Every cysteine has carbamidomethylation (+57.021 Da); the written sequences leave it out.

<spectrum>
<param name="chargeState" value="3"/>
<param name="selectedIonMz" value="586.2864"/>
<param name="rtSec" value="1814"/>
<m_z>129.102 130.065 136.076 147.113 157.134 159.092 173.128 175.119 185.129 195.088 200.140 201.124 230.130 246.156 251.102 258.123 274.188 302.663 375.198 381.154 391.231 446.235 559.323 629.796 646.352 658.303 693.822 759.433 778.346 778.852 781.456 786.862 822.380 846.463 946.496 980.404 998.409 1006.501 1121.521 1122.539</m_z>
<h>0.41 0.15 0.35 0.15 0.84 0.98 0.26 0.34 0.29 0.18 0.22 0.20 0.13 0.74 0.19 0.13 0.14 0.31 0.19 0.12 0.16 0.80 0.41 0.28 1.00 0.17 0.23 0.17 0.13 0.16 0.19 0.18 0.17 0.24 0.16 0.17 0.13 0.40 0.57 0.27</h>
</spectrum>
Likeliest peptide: LAWAGHDCSLSIAEAR
Estimated confidence: almost certain, 99%
Also possible: none
Elemental formula: C75H117N23O24S | Theoretical neutral mass: 1755.8363 Da | Matched intensity: 78% | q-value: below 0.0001 | Source protein: Arp2/3 complex 41 kDa subunit (A0A068Y946) | Taxon: Echinococcus multilocularis | Observed mass: 1755.837 Da | Stretches of unproven order: none
Explained peaks: 157.134 a2, 159.092 Imm-W, 173.128 SL-CO internal, 175.119 y1, 185.129 b2, 195.088 GH internal, 201.124 SL internal, 230.130 AW-CO internal, 246.156 y2, 258.123 AW internal, 375.198 y3, 381.154 AGHD internal, 446.235 y4, 559.323 y5, 629.796 y11 2+, 646.352 y6, 658.303 y12 2+, 693.822 y13 2+, 759.433 y7, 778.346 y14-NH3 2+, 778.852 y14-NH3 2+ M+1, 786.862 y14 2+, 822.380 y15 2+, 846.463 y8, 980.404 b9-H2O, 998.409 b9, 1006.501 y9, 1121.521 y10

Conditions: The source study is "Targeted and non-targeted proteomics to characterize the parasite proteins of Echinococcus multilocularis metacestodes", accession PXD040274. Material from Echinococcus multilocularis was analysed. The sample: material: metacestode vesicle tissue; method: nanoLC C18, Q Exactive, data-dependent label-free. The protein sample was treated with trypsin for digestion. Ions fragmented via HCD.